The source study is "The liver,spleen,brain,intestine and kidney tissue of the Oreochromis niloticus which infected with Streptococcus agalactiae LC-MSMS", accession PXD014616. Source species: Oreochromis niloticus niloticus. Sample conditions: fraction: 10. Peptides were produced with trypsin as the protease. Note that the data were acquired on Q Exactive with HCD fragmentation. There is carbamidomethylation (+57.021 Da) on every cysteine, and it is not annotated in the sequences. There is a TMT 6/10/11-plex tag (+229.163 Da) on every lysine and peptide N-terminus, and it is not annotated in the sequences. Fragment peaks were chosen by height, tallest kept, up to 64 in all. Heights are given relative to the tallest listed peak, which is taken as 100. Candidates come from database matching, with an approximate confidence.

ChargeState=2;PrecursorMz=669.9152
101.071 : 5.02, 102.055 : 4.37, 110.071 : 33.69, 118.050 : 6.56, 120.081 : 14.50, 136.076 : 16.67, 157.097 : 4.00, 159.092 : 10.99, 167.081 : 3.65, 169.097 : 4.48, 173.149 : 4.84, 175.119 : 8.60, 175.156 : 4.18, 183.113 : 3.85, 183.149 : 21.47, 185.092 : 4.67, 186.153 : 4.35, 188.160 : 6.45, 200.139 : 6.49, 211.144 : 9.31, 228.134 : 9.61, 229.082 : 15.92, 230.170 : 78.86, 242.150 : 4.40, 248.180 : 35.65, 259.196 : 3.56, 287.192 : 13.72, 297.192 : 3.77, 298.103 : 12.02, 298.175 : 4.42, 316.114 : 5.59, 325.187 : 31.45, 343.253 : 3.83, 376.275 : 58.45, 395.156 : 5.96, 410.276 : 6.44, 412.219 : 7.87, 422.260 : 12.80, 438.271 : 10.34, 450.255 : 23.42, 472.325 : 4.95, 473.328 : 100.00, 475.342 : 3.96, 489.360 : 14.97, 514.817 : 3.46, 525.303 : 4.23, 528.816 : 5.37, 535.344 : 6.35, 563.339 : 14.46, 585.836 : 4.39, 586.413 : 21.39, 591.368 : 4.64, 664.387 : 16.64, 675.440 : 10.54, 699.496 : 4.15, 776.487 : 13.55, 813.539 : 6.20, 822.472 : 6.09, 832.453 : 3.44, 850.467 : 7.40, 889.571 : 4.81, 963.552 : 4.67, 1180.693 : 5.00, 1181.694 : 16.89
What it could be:
1. GYITWLK | high
Modified residues: only the fixed ones
Formula: C60[13C]8H105N11[15N]2O14
Matched intensity: 39%
Bonds covered: 6 of 6
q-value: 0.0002
From protein: Radixin (LOC100697050, A0A669C890)
Location: 54-60
Observed mass: 1337.816 Da
Explained peaks: 136.08 imm Y | 159.09 imm W | 230.17 whole tag | 259.20 a1 | 287.19 b1 | 376.28 y1 | 422.26 a2 | 450.26 b2 | 489.36 y2 | 535.34 a3 | 563.34 b3 | 664.39 b4 | 675.44 y3 | 776.49 y4 | 822.47 a5 | 832.45 b5-H2O | 850.47 b5 | 889.57 y5 | 963.55 b6